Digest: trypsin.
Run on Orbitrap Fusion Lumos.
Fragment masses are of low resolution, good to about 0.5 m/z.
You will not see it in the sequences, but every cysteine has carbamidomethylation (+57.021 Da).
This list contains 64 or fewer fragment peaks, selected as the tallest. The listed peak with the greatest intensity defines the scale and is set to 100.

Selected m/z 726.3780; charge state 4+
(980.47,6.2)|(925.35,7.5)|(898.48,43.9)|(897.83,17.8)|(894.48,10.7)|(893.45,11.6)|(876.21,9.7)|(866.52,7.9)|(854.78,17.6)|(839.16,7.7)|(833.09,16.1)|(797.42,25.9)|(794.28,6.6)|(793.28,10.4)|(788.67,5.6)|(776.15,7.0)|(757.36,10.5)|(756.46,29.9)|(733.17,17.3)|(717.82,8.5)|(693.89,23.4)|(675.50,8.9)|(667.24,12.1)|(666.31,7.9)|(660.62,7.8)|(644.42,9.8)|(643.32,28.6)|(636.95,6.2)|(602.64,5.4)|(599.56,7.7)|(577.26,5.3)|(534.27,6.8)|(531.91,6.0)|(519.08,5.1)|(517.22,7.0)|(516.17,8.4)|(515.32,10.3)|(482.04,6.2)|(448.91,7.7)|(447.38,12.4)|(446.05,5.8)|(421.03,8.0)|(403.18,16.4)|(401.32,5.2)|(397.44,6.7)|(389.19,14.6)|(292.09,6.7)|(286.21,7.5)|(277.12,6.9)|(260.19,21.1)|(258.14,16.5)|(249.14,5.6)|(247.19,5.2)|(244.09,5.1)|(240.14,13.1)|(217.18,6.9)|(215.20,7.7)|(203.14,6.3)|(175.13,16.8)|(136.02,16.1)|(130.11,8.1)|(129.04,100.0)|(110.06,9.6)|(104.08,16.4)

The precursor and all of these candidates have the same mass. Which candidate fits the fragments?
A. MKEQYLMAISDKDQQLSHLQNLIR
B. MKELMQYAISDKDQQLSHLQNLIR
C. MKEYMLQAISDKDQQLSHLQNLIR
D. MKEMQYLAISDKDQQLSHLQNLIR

Answer: A
b and y ions that find a matching peak: 25 for A, 23 for B, 23 for C and 22 for D.

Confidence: 0.99
Ion assignments:
* 756.46 = y6
* 643.32 = y5
* 797.42 = y13++
* 260.19 = b2
* 897.83 = y15++
* 854.78 = y14++
* 733.17 = y12++
* 175.13 = y1
* 258.14 = y4++
* 104.08 = immonium M
* 136.02 = immonium Y
* 389.19 = b3
* 447.38 = y7++
* 893.45 = y7
* 757.36 = y6 isotope
* 793.28 = b6
* 515.32 = y4
* 644.42 = y5 isotope
* 110.06 = immonium H
* 675.50 = y11++
* 794.28 = b6 isotope
* 980.47 = y8
* 401.32 = y3